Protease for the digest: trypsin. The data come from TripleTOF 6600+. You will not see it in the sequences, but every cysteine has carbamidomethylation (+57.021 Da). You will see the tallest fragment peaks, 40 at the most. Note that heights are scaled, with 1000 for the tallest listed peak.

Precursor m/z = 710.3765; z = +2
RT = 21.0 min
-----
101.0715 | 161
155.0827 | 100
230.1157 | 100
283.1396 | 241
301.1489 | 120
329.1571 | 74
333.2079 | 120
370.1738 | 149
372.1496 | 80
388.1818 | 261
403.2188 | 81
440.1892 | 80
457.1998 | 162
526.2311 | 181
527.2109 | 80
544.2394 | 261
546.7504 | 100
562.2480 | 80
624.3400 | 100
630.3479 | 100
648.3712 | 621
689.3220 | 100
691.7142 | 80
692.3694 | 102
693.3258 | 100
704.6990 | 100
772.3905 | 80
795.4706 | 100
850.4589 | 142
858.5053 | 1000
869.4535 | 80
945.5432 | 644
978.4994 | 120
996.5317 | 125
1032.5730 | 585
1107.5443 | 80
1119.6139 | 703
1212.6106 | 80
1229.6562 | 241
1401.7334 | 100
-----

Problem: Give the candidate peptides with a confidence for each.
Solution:
1. ATQSSSPLPAFSVK, probability 99%

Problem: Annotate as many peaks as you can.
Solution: 101.0715: immonium Q, 155.0827: b2-H2O, 230.1157: internal TQ, 283.1396: b3-H2O, 301.1489: b3, 333.2079: y3, 370.1738: b4-H2O, 388.1818: b4, 457.1998: b5-H2O, 544.2394: b6-H2O, 562.2480: b6, 624.3400: y12^2, 648.3712: y6, 772.3905: b8, 858.5053: y8, 869.4535: b9, 945.5432: y9, 1032.5730: y10, 1119.6139: y11, 1229.6562: y12-H2O

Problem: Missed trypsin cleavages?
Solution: No, none.

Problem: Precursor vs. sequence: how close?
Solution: The expected m/z is 710.3775, making the error -1.5 ppm.

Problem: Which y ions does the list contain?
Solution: y3, y6, y8, y9, y10, y11 and y12.